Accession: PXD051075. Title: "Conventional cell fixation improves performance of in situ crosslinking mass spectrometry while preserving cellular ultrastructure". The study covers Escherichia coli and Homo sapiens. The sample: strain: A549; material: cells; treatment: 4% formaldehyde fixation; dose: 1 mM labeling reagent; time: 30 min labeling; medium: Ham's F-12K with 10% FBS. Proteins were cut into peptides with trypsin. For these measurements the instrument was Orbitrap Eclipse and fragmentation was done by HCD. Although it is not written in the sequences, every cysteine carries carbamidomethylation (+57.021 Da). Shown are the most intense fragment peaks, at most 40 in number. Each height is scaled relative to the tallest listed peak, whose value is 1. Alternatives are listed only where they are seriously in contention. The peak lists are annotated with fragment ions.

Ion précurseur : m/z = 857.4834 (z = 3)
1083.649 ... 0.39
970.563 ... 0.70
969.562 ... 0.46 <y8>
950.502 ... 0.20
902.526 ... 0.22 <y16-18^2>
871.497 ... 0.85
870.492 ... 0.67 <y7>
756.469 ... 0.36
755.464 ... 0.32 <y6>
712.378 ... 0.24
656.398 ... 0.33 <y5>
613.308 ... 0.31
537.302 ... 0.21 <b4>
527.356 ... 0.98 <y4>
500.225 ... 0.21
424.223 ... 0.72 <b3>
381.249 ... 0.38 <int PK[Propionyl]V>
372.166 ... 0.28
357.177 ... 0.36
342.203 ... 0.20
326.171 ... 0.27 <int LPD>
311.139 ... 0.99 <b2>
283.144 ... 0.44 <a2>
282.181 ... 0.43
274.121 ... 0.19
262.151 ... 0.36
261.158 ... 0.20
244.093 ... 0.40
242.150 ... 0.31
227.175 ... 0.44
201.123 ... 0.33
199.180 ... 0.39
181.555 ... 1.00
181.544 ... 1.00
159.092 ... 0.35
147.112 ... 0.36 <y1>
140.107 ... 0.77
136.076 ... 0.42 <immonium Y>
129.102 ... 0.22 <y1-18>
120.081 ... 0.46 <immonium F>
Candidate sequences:
#1 YFILPDSLPLDTLLVDVEPK[Propionyl]VK: low
Observed mass: 2569.428 Da